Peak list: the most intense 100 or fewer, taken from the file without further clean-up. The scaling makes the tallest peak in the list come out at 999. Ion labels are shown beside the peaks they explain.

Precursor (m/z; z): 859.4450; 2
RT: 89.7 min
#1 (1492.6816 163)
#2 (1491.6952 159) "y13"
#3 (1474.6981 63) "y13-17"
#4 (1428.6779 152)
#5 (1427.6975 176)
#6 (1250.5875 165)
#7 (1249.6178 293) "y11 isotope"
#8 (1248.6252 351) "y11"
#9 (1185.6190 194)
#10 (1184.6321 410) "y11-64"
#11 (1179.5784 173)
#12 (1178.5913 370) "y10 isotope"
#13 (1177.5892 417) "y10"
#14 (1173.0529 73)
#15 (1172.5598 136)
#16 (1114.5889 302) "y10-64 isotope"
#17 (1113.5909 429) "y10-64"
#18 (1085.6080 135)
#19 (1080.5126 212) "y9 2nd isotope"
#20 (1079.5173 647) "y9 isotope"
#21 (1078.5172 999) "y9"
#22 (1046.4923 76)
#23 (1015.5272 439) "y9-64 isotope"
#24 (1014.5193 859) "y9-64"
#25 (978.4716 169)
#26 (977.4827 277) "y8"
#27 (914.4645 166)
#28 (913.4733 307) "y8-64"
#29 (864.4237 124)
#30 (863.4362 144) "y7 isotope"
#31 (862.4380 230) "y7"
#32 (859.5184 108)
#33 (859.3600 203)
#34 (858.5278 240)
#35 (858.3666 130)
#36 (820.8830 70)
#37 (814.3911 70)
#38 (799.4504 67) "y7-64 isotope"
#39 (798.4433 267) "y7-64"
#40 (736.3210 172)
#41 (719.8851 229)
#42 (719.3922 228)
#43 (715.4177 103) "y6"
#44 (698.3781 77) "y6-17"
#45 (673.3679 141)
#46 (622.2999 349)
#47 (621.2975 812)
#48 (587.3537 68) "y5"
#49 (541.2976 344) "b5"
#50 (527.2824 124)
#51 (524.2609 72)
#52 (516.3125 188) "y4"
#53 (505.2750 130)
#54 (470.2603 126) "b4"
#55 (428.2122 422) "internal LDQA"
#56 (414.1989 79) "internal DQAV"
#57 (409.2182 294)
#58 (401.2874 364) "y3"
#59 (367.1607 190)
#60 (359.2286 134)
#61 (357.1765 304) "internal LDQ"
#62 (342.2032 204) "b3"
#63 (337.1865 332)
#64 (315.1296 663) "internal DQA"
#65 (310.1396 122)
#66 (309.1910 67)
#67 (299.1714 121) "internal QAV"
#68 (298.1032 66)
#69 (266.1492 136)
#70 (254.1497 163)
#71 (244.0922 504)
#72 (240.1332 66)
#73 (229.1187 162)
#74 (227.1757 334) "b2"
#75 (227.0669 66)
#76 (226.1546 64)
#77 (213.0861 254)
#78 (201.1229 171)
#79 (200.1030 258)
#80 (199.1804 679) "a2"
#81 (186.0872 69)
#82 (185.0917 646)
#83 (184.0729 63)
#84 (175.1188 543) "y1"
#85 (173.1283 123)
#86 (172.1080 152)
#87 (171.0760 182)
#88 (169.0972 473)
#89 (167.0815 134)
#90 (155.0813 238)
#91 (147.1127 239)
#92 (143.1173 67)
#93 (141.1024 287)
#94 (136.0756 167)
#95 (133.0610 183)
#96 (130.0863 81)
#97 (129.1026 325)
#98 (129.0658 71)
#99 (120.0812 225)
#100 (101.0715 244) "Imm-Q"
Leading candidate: ILDQAVTDM[+15.9949]QADLIR [high, 99%]
Elemental formula: C72H124N20O26S
Calculated mass: 1716.8716 Da
Precursor mass error: +2.2 ppm
Matched intensity: 51%
Backbone bonds with an ion: 12 of 14
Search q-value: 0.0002
Protein: Membrane-associated 30 kDa chloroplastic (D9Q98_001461, A0A9D4U1Y9)
Protein positions: 83-97
Protein's organism: Chlorella vulgaris
Measured neutral mass: 1716.875 Da

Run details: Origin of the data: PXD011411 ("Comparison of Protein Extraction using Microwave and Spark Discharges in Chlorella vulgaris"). Species: Chlorella vulgaris. Recorded for this sample: material: whole cells; treatment: spark discharge; extract: pellet; time: directly processed. The digestion used trypsin. Mass spectrometer Q Exactive, fragmentation HCD.